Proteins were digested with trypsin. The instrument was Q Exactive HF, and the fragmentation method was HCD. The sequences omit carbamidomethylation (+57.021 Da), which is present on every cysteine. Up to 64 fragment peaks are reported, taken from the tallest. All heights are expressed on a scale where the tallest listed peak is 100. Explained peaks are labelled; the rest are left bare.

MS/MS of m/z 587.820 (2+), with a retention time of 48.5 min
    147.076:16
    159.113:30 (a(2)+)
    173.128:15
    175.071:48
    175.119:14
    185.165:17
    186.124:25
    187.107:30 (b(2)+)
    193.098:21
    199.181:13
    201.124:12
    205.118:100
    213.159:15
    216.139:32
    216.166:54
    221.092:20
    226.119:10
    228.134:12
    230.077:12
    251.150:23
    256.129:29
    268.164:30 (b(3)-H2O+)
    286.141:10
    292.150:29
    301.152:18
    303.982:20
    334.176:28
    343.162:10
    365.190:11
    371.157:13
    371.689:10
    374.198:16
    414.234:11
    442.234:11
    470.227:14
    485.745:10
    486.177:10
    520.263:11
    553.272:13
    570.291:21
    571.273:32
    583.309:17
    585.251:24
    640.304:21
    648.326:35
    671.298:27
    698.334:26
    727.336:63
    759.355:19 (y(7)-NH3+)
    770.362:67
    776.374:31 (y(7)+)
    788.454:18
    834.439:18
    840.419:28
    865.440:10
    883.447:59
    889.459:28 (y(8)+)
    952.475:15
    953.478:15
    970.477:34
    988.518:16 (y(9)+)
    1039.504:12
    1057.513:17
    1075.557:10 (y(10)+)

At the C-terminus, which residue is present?
Lysine (K).

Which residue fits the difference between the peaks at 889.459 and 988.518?
A difference of 99.059 is observed; it matches valine (V), residue mass 99.068.

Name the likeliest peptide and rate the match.
VSVLQGDLSEK, probability 99%
Probable second peptide in the scan: GYLISGSSYAR, charge 2, m/z 587.30; its peaks: 175.119 (y(1)+), 221.092 (b(2)+), 334.176 (b(3)+), 640.304 (y(6)+), 727.336 (y(7)+), 840.419 (y(8)+)